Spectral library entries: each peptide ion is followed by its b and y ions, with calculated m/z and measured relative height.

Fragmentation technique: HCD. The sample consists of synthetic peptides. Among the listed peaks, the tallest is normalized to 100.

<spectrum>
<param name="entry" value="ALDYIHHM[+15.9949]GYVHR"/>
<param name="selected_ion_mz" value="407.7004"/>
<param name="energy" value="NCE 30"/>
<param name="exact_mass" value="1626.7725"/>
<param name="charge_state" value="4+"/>
<mzs>156.593 175.119 185.128 206.127 287.658 300.155 312.178 351.500 389.194 389.687 411.246 443.549 458.216 481.891 519.586 526.746 527.742 574.310 583.288 609.274 631.331 664.819 722.333 727.338 778.366 915.425 1052.484</mzs>
<intensities>4 45 27 4 2 5 41 7 9 11 39 19 59 25 2 100 11 14 47 16 55 25 28 2 27 30 2</intensities>
<annotation>"y2++" "y1" "b2" "y3++" "y4++" "b3" "y2" "y8+++" "y9+++" "y6++" "y3" "y10+++" "y7++" "y11+++" "y12+++" "y8++" "b9++" "y4" "y9++" "b10++" "y5" "y10++" "y11++" "b12++" "y6" "y7" "y8"</annotation>
</spectrum>

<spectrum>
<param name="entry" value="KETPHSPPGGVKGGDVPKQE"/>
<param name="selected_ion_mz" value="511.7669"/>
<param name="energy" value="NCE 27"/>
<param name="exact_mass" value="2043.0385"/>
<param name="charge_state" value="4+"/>
<mzs>148.060 276.119 297.156 340.672 359.193 389.198 423.226 455.577 456.245 479.254 482.244 484.588 501.267 515.267 530.274 544.280 547.618 557.299 562.625 585.809 590.316 593.304 596.308 600.335 633.002 634.336 639.322 680.336 682.862 726.378 772.384 829.405</mzs>
<intensities>7 13 22 37 4 6 4 100 24 4 9 11 22 7 6 7 6 2 4 6 13 13 4 9 2 41 17 24 50 11 11 6</intensities>
<annotation>"y1" "y2" "b5++" "b6++" "b3" "b7++" "y13+++" "y14+++" "b4" "y9++" "b15+++" "y15+++" "y4" "b16+++" "y16+++" "b11++" "b17+++" "y11++" "y17+++" "y12++" "b18+++" "b5" "y18+++" "y5" "b19+++" "y13++" "y19+++" "b6" "y14++" "y15++" "y7" "y8"</annotation>
</spectrum>

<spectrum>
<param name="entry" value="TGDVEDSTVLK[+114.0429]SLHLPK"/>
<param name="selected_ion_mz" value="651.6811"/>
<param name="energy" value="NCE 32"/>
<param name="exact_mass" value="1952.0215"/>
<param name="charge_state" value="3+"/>
<mzs>147.113 159.076 244.166 274.103 357.250 468.785 494.309 525.327 668.901 694.425 726.414 790.936 840.470 855.439 897.983 926.494 936.562 1049.647 1148.715</mzs>
<intensities>27 41 84 100 25 7 17 10 28 39 22 46 25 12 19 23 41 45 13</intensities>
<annotation>"y1" "b2" "y2" "b3" "y3" "y7++" "y4" "y8++" "y11++" "y6" "y12++" "y13++" "y14++" "b15++" "y15++" "y16++" "y7" "y8" "y9"</annotation>
</spectrum>

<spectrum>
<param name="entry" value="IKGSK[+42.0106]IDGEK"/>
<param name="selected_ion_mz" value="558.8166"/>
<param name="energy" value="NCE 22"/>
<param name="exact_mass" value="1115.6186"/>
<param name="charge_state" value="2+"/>
<mzs>147.113 242.186 333.177 448.204 502.275 556.345 561.288 669.429 731.393 784.456 818.425 875.447 970.520 1003.542</mzs>
<intensities>7 36 21 5 50 3 4 3 3 19 5 100 7 3</intensities>
<annotation>"y1" "b2" "y3" "y4" "y9++" "b5" "y5" "b6" "y6" "b7" "y7" "y8" "b9" "y9"</annotation>
</spectrum>

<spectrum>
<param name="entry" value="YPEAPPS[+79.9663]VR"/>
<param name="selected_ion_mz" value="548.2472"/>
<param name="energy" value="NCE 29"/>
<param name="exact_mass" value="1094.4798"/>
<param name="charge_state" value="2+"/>
<mzs>175.119 261.123 274.187 318.149 390.166 461.203 466.716 635.291 706.328</mzs>
<intensities>39 80 52 20 75 100 55 98 35</intensities>
<annotation>"y1" "b2" "y2" "y5++" "b3" "b4" "y8++" "y5" "y6"</annotation>
</spectrum>

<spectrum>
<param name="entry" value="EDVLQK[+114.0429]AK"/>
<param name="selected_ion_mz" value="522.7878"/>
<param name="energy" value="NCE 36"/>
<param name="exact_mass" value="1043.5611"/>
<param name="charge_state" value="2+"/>
<mzs>147.113 218.150 245.077 344.145 351.219 460.288 588.346 701.430 800.499 915.526</mzs>
<intensities>15 29 92 23 5 91 67 100 24 7</intensities>
<annotation>"y1" "y2" "b2" "b3" "y5++" "y3" "y4" "y5" "y6" "y7"</annotation>
</spectrum>

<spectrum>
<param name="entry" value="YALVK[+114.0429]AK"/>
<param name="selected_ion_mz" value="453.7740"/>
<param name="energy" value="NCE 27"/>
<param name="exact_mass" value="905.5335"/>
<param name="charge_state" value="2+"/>
<mzs>147.113 218.150 235.108 336.724 348.192 372.242 447.260 460.288 559.356 672.440 743.477</mzs>
<intensities>9 6 60 7 19 2 2 52 54 100 43</intensities>
<annotation>"y1" "y2" "b2" "y5++" "b3" "y6++" "b4" "y3" "y4" "y5" "y6"</annotation>
</spectrum>

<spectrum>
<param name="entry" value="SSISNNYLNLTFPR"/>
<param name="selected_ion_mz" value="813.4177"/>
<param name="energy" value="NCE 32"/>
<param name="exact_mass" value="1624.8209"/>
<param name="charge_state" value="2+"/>
<mzs>175.071 175.119 272.172 288.155 375.187 419.240 489.230 520.288 603.273 633.372 747.415 766.337 860.499 1023.562 1137.605 1251.648 1338.680 1451.764</mzs>
<intensities>13 14 75 11 8 48 2 47 4 32 81 5 100 59 44 39 70 3</intensities>
<annotation>"b2" "y1" "y2" "b3" "b4" "y3" "b5" "y4" "b6" "y5" "y6" "b7" "y7" "y8" "y9" "y10" "y11" "y12"</annotation>
</spectrum>